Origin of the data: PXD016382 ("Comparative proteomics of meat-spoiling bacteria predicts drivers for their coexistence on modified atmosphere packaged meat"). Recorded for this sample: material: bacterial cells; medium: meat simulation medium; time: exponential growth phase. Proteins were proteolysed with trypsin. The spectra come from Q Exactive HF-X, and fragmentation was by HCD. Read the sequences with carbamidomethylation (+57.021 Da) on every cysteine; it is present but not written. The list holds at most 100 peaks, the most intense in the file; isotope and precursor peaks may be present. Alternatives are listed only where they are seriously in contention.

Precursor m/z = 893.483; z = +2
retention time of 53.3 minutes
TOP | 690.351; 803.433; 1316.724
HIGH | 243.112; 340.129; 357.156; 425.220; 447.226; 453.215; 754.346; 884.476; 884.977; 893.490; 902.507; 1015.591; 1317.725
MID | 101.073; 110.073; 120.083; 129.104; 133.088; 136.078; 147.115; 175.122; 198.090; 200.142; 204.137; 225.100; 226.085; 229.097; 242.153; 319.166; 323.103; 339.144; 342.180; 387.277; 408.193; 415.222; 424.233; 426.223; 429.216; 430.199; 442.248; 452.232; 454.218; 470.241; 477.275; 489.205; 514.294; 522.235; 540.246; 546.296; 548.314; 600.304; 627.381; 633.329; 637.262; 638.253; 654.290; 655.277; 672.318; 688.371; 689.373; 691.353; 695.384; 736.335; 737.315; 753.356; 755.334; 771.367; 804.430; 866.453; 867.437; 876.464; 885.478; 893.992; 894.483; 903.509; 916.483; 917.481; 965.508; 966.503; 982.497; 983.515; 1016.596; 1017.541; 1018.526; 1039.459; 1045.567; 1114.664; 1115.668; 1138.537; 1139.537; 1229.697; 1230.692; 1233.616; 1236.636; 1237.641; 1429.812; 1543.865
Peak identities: 101.073 (a1), 129.104 (y1-18), 147.115 (y1), 204.137 (y2), 225.100 (b2-18), 226.085 (b2-17), 229.097 (NN internal), 243.112 (b2), 319.166 (y3), 339.144 (b3-18), 340.129 (b3-17), 342.180 (NNI internal), 357.156 (b3), 415.222 (ISDV internal), 429.216 (y4-18), 430.199 (y4-17), 442.248 (a4), 447.226 (y4), 452.232 (b4-18), 453.215 (b4-17), 454.218 (b4-17 M+1), 470.241 (b4), 540.246 (b5-17), 546.296 (y5), 633.329 (y6), 654.290 (b6-18), 655.277 (b6-17), 690.351 (y7), 691.353 (y7 M+1), 753.356 (b7-18), 754.346 (b7-17), 771.367 (b7), 803.433 (y8), 804.430 (y8 M+1), 866.453 (b8-18), 867.437 (b8-17), 884.476 (p-18^2), 884.977 (p-18^2 M+1), 885.478 (p-18^2 M+2), 902.507 (y9), 903.509 (y9 M+1), 966.503 (b9-17), 1015.591 (y10), 1016.596 (y10 M+1), 1114.664 (y11), 1115.668 (y11 M+1), 1229.697 (y12), 1230.692 (y12 M+1), 1316.724 (y13), 1317.725 (y13 M+1), 1429.812 (y14), 1543.865 (y15)
Best match: QNNISDVLVLGSVQDGK, 0.99
PTMs: none
Molecular formula: C75H128N22O28
Calculated monoisotopic mass: 1784.9268 Da
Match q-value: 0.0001
Protein match: Alanine--tRNA ligase (alaS, A0AAW9K365)
Taxon: Carnobacterium maltaromaticum
Order taken from the database: Q1-N2
Another precursor seems to contribute: ENSTDTATKEDGGKLPEFDYTSSLGTEFATAASK, 4+, precursor 892.93. Ions: 477.275 (y5), 548.314 (y6), 695.384 (y7), 982.497 (y10)